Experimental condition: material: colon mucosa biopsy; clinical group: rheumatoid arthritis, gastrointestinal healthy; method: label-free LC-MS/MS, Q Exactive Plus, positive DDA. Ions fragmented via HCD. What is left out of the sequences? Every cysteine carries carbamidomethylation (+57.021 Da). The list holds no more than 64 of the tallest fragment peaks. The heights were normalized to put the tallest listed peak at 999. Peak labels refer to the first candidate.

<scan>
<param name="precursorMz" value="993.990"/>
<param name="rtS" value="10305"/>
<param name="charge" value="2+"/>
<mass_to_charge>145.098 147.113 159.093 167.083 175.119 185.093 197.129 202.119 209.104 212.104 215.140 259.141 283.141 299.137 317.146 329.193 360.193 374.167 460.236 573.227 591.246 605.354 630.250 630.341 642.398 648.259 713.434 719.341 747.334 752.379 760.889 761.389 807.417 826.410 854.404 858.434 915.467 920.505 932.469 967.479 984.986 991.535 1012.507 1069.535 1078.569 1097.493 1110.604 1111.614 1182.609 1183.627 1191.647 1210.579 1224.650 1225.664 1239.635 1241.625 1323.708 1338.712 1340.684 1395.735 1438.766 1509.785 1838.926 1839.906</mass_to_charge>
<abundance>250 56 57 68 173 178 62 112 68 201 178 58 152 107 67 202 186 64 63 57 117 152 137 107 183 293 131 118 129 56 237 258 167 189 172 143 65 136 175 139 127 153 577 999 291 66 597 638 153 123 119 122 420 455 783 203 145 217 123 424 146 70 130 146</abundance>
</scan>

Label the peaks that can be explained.
- 175.119: y1
- 212.104: int(GPG)
- 329.193: y3
- 460.236: y4
- 630.341: y6
- 761.389: y7
- 858.434: y8
- 915.467: y9
- 984.986: p-H2O^2
- 1012.507: y10
- 1069.535: y11
- 1182.609: y12
- 1239.635: y13
- 1338.712: y14
- 1395.735: y15

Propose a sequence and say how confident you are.
* QYDGKGVGLGPGPMGLMGPR (confidence 90%)

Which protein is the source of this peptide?
Collagen alpha-2(I) chain (COL1A2, P08123), residues 80 to 99.

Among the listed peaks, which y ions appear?
y1, y3, y4, y6, y7, y8, y9, y10, y11, y12, y13, y14 and y15.

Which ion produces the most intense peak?
The signal at m/z 1069.535 is annotated y11: the last 11 residues (GPGPMGLMGPR), charge 1+.